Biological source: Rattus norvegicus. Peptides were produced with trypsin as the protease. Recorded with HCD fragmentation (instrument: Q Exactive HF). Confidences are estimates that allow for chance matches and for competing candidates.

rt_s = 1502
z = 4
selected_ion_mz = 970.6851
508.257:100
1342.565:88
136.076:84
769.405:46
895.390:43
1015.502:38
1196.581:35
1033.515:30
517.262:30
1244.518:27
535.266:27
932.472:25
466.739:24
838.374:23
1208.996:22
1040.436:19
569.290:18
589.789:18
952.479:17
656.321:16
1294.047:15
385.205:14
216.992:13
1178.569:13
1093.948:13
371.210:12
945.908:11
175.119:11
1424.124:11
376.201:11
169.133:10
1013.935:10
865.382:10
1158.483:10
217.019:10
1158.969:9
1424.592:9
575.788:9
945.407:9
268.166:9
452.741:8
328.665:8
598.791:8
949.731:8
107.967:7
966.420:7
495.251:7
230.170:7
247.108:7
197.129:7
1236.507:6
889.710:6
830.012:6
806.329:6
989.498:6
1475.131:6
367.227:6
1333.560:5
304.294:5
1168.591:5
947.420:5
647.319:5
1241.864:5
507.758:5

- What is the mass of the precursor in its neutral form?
  3878.711 Da, the result of (m/z minus 1.00728) times 4.

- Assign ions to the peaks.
  - y1+, 175.119
- y4+, 535.266
- y7+, 838.374
- y9+, 1040.436
- y13++, 865.382
- y14++, 945.407
- y15++, 1013.935
- y16++, 1093.948
- y17++, 1158.483
- y18++, 1208.996
- y18+++, 806.329
- y19++, 1244.518
- y19+++, 830.012
- y20++, 1294.047
- y21++, 1342.565
- y21+++, 895.390
- y22++, 1424.124
- y22+++, 949.731
- b1+, 367.227
- b3+, 569.290
- b4+, 656.321
- b4++, 328.665
- b5+, 769.405
- b5++, 385.205
- b6+, 932.472
- b6++, 466.739
- b7+, 1033.515
- b7++, 517.262
- b8+, 1196.581
- b8++, 598.791
- b9++, 647.319
- y21-H2O++, 1333.560
- b5-H2O++, 376.201
- b7-H2O+, 1015.502
- b7-H2O++, 508.257
- b8-H2O+, 1178.569
- b8-H2O++, 589.789
- a8+, 1168.591
- prec-NH3++++, 966.420
- internal PV-CO, 169.133
- internal PV, 197.129
- internal PVA, 268.166
- imm. Y, 136.076
- intact tag, 230.170
- y14++ 13C, 945.908

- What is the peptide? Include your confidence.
  [TMT6plex]-HSDSLYTYPVATEC[Carbamidomethyl]HC[Carbamidomethyl]GK[TMT6plex]C[Carbamidomethyl]DSDSTDC[Carbamidomethyl]TVR (very strong)